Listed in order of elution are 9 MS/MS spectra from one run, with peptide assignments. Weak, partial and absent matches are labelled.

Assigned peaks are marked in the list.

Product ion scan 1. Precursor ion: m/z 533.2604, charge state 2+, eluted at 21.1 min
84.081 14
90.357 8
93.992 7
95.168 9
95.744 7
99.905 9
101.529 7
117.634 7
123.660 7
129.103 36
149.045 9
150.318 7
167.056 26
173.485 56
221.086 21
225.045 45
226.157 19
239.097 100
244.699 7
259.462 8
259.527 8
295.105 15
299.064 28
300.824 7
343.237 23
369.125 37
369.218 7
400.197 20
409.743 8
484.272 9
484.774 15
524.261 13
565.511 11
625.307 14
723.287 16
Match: not identified

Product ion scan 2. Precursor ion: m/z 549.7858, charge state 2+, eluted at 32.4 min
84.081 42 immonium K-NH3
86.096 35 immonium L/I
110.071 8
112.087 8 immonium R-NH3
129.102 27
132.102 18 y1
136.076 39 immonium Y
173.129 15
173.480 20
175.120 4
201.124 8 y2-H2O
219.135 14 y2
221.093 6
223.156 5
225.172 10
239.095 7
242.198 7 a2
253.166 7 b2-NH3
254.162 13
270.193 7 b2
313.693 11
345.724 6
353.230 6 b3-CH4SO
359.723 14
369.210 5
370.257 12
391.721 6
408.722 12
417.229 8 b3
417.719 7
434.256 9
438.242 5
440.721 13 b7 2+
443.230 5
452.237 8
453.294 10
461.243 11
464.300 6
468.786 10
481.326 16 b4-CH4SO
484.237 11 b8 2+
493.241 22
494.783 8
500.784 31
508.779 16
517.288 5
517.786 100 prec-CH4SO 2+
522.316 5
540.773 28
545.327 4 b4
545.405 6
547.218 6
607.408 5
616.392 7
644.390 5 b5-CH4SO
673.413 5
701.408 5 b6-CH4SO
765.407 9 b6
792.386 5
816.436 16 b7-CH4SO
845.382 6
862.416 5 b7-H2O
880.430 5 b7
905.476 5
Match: RLM[Oxidation]KYGDSL [strong, 90%]
Elemental formula: C47H79N13O15S
Precursor error: +2.8 ppm
Taxon: Homo sapiens

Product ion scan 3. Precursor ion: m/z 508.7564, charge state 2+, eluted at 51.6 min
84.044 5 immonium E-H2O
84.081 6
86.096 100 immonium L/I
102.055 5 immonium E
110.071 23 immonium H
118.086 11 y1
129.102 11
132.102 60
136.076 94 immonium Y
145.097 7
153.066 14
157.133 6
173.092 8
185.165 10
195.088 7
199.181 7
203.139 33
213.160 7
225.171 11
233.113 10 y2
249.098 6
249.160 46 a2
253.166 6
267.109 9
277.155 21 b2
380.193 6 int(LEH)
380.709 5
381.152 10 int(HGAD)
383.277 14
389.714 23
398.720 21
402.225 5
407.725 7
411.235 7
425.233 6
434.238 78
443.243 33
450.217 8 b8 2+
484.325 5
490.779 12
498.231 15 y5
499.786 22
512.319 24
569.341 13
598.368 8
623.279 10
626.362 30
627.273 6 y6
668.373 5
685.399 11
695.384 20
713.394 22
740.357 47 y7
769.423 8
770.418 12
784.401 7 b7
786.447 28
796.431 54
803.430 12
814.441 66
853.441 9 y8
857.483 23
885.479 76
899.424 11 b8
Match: YLLEHGADV [strong, 95%]
Elemental formula: C46H69N11O15
Precursor error: +0.8 ppm
Taxon: Homo sapiens

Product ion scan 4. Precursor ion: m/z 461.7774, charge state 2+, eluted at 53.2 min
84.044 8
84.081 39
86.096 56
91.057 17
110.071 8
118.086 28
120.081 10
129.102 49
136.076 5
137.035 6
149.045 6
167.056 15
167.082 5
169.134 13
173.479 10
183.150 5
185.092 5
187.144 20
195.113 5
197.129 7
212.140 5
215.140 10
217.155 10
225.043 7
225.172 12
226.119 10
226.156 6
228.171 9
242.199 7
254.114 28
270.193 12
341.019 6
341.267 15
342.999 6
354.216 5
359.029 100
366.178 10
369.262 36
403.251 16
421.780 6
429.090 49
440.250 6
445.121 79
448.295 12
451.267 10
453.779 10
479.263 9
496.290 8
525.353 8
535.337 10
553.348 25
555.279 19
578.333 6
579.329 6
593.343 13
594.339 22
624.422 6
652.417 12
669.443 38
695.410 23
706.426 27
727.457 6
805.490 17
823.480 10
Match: none found

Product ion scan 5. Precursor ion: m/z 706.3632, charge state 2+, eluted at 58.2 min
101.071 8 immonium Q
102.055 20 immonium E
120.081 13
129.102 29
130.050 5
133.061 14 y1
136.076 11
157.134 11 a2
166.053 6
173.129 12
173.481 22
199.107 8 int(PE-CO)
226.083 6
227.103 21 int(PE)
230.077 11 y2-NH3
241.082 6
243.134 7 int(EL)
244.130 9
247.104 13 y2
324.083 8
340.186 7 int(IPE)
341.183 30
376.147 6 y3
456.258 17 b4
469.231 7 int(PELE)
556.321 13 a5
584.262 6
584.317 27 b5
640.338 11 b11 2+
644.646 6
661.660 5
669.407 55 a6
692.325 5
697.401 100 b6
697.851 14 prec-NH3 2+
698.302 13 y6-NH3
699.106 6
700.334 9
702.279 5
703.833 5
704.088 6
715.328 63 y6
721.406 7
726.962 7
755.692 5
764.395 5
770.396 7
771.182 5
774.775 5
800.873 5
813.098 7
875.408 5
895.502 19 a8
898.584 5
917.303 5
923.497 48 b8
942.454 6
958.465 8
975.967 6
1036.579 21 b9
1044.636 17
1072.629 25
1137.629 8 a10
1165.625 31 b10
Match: ALRDQIPELENN [very strong, 98%]
Elemental formula: C59H98N18O22
Precursor error: +1.1 ppm
Taxon: Homo sapiens

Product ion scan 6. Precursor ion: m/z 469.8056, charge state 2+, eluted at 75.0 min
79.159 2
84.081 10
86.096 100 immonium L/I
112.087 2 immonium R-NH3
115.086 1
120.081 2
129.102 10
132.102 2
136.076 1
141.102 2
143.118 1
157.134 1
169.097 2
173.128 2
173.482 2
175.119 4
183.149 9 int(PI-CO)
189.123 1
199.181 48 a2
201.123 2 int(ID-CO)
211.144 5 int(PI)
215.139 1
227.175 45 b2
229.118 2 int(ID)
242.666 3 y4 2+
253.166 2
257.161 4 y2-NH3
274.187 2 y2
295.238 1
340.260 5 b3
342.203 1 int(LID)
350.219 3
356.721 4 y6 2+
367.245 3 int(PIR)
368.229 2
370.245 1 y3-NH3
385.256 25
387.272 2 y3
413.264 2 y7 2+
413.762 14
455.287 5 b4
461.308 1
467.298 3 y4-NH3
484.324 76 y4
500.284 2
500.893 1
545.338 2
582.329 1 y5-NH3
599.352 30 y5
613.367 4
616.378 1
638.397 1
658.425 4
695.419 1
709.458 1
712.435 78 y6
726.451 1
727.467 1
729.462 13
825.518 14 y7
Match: ILIDPIRV [strong, 95%]
Elemental formula: C44H79N11O11
Precursor error: +0.6 ppm
Taxon: Homo sapiens

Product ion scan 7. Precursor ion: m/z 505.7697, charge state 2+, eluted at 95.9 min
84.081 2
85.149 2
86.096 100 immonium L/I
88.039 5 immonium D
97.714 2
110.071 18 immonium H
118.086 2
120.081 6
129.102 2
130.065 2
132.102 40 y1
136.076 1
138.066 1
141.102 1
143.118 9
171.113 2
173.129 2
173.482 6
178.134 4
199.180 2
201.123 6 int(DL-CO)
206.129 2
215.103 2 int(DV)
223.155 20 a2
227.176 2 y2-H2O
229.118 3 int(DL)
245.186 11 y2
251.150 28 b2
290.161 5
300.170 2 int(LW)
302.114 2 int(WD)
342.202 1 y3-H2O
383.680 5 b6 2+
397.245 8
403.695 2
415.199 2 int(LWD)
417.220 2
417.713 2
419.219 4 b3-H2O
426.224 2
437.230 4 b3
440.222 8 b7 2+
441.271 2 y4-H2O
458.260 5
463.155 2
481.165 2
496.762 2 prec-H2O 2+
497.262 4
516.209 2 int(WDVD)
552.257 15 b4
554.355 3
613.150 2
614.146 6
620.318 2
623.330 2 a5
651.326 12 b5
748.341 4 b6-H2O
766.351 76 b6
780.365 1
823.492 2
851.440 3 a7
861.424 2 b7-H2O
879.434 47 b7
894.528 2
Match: HLWDVDLL [strong, 90%]
Elemental formula: C48H71N11O13
Precursor error: +1.5 ppm
Taxon: Homo sapiens

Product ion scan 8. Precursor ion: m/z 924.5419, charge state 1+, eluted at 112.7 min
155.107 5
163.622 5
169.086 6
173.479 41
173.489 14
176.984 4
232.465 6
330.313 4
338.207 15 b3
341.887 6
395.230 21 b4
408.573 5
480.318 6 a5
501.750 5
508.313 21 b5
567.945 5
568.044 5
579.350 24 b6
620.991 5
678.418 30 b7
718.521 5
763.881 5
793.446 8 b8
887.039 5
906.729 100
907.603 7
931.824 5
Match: [Gln->pyro-Glu]-QLLGLAVDL [very strong, 98%]
Elemental formula: C43H73N9O13
Precursor error: +2.0 ppm
Taxon: Homo sapiens

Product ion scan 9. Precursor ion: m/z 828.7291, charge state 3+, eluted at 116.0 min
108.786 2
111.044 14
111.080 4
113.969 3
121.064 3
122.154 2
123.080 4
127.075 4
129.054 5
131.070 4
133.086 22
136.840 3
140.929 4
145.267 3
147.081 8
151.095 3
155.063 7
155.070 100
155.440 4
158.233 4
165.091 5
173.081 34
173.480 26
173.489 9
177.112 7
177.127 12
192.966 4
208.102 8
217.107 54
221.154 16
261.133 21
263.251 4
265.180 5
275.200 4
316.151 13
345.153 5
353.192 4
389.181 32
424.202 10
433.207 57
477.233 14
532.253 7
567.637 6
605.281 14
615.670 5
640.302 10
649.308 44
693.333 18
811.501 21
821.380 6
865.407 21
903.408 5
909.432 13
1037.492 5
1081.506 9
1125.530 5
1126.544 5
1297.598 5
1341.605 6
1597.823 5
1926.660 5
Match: no confident match

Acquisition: Sample species: Homo sapiens. Conditions of this sample: run type: fraction series; strain: SK-N-MC expressing HLA-A*02:01; material: cells; health: Ewing sarcoma; treatment: interferon gamma; dose: 100 IU/mL; time: 24 h; extract: HLA class I peptides (bb7.2 immunoprecipitation); fraction: 7. The peptides were analyzed without enzymatic digestion. Setup: Orbitrap Fusion, HCD.